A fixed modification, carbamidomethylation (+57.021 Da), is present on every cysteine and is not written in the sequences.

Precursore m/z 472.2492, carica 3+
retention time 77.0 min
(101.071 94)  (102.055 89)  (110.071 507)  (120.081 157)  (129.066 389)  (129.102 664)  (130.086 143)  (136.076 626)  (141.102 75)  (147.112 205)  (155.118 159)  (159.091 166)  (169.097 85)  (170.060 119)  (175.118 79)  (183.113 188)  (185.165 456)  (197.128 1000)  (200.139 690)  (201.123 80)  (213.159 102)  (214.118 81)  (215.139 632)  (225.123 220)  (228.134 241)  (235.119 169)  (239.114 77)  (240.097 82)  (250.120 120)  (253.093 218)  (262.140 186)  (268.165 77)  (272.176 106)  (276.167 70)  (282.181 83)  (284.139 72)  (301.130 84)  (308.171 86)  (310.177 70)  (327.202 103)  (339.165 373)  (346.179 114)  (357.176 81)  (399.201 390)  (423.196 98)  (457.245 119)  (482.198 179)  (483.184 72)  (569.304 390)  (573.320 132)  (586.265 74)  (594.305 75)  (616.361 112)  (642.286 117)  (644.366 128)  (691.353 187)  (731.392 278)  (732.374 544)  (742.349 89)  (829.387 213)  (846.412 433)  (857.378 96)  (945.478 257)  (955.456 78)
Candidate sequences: {"EINLVNYGLHDK": 0.99}
Theoretical neutral mass: 1413.7252 Da; Mass error: +0.4 ppm; Share of listed intensity explained: 46%; Bonds covered: 8 of 11; Protein match: Uncharacterized protein (MEDL_41114, A0A8S3TCP7); Stretches of unproven order: E1-N3, G8-L9
Marked peaks: 147.112 (y1) | 262.140 (y2) | 399.201 (y3) | 569.304 (y5) | 732.374 (y6) | 846.412 (y7) | 945.478 (y8) | 357.176 (b3) | 129.102 (y1-H2O) | 130.086 (y1-NH3) | 829.387 (y7-NH3) | 225.123 (b2-H2O) | 339.165 (b3-H2O) | 102.055 (a1) | 215.139 (a2) | 308.171 (internal-GLH) | 327.202 (internal-NLV) | 423.196 (internal-GLHD) | 110.071 (immonium H) | 136.076 (immonium Y)

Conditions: The sample comes from Mytilus edulis. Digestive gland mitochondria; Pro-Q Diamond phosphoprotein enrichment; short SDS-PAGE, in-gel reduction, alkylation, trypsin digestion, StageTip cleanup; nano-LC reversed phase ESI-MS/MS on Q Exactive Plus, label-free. Conditions of this sample: material: digestive gland mitochondria; extract: phosphoprotein enrichment; treatment: hypoxia-reoxygenation (10 min anoxia, 15 min reoxygenation). For digestion, trypsin was used.